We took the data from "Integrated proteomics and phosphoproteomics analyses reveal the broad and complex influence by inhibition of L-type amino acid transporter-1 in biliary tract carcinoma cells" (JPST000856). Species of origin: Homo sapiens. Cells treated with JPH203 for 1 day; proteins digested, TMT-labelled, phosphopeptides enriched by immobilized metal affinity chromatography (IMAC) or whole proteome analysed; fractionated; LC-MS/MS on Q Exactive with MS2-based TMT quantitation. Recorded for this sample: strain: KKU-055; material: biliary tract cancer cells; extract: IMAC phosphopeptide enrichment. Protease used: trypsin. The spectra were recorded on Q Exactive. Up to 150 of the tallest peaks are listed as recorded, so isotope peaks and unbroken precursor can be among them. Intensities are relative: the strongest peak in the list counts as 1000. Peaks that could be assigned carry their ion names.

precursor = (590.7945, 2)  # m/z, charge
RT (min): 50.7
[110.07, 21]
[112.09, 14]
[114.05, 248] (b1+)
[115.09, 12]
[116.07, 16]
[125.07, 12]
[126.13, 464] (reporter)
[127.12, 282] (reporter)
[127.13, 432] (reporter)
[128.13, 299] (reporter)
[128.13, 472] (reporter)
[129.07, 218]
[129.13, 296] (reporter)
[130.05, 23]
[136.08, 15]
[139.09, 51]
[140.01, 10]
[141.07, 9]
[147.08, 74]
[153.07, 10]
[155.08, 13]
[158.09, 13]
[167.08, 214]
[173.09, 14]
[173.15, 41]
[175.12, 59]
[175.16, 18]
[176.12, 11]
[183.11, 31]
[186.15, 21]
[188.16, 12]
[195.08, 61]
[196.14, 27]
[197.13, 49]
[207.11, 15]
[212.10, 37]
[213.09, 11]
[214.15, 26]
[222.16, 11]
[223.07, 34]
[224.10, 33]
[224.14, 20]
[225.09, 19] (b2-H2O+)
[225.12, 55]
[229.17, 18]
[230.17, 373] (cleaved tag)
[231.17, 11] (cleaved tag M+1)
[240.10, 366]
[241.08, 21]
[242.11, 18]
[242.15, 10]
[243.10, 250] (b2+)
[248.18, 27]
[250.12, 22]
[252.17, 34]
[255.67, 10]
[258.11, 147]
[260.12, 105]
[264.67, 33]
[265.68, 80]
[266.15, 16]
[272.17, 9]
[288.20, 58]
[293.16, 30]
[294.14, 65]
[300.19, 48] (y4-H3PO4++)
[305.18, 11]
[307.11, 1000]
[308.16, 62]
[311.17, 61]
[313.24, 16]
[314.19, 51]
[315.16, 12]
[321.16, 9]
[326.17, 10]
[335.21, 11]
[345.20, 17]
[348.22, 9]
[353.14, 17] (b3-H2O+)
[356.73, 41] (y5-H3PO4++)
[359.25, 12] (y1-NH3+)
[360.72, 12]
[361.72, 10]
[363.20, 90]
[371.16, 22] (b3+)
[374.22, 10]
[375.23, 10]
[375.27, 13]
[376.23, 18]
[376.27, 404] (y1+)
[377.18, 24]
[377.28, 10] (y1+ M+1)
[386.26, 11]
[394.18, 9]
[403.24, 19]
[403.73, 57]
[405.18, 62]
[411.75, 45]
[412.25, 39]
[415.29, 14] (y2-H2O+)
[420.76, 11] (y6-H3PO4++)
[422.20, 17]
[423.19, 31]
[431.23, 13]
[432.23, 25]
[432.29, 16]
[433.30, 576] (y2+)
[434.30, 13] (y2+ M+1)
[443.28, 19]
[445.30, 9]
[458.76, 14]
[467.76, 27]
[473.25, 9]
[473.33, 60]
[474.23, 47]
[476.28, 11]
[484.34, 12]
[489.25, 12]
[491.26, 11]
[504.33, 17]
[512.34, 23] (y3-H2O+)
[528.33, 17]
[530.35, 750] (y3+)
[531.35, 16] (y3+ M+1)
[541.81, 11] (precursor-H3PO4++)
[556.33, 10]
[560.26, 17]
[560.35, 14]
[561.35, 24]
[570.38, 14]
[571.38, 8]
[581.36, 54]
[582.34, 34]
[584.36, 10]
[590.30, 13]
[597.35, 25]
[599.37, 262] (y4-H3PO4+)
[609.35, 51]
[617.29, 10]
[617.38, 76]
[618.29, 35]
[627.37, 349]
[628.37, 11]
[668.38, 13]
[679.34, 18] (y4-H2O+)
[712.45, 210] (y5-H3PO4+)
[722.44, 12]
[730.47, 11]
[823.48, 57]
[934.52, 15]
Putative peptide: [Acetyl]-AEQLS[Phospho]PGK[TMT6plex]
Probability: 99%
Monoisotopic mass: 1179.5740 Da; Matched intensity: 51%; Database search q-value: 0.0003; Source protein: E3 ubiquitin-protein ligase RNF113A (RNF113A, O15541); Location: 2-9; Protein's organism: Homo sapiens; Neutral mass: 1179.574 Da